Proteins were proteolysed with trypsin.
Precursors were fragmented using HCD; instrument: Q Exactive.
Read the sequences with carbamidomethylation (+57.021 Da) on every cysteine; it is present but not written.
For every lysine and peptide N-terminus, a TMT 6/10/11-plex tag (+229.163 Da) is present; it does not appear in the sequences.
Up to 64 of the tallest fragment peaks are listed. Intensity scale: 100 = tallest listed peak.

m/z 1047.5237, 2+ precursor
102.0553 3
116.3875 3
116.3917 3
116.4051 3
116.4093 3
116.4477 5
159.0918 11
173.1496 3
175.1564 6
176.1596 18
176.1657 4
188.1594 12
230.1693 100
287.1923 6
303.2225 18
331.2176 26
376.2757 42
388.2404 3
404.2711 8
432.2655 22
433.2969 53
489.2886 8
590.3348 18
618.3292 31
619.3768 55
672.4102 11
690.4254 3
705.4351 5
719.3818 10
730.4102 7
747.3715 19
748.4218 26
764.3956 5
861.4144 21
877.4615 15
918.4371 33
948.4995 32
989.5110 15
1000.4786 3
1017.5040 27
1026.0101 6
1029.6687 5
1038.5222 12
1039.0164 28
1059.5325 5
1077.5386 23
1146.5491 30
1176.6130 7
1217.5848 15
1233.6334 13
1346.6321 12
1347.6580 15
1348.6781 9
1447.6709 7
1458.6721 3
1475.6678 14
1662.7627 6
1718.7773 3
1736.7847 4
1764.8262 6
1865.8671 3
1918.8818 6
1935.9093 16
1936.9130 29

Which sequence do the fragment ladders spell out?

The precursor m/z of 1047.5237 at charge 2+ translates to a neutral mass of 2093.033 Da.

We read the y series from the C-terminus, starting from water plus a proton (19.018):
y1 376.2757: +357.2579 = K(+229.16)
y2 433.2969: +57.0212 = G
y3 619.3768: +186.0799 = W
y4 748.4218: +129.0450 = E
y5 877.4615: +129.0397 = E
y6 948.4995: +71.0380 = A
y7 1077.5386: +129.0391 = E
y8 1176.6130: +99.0744 = V
y9 1233.6334: +57.0204 = G
Subtracting the last y ion from MH+: 860.41 = a stretch that the mass alone does not identify

The b-ion series, read from the N-terminus, with a start of 1.007 (one proton):
b1 331.2176: +330.2103 = T with the terminal +229.16
b2 432.2655: +101.0479 = T
b3 489.2886: +57.0231 = G
b4 618.3292: +129.0406 = E
b5 747.3715: +129.0423 = E
b6 861.4144: +114.0429 = N
b7 918.4371: +57.0227 = G
b8 1017.5040: +99.0669 = V
b9 1146.5491: +129.0451 = E
b10 1217.5848: +71.0357 = A
b11 1346.6321: +129.0473 = E
b12 1475.6678: +129.0357 = E
b14 1718.7773: +243.1095 = a gap, perhaps G + W
(MH+ - H2O) less the final b ion: 357.25 = K(+229.16)

The matched sequence, TTGEENGVEAEEWGK, has a theoretical mass of 2093.032 Da.

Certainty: 99%
Peak labels: 376.2757 = y1, 433.2969 = y2, 619.3768 = y3, 748.4218 = y4, 877.4615 = y5, 948.4995 = y6, 1077.5386 = y7, 1176.6130 = y8, 1233.6334 = y9, 331.2176 = b1, 432.2655 = b2, 489.2886 = b3, 618.3292 = b4, 747.3715 = b5, 861.4144 = b6, 918.4371 = b7, 1017.5040 = b8, 1146.5491 = b9, 1217.5848 = b10, 1346.6321 = b11, 1475.6678 = b12, 1718.7773 = b14, 730.4102 = y4-H2O, 1059.5325 = y7-H2O, 1000.4786 = b8-NH3, 303.2225 = a1, 404.2711 = a2, 590.3348 = a4, 719.3818 = a5, 989.5110 = a8, 1447.6709 = a12, 1038.5222 = prec-H2O(2+), 1039.0164 = prec-NH3(2+), 102.0553 = imm. E, 159.0918 = imm. W, 230.1693 = intact tag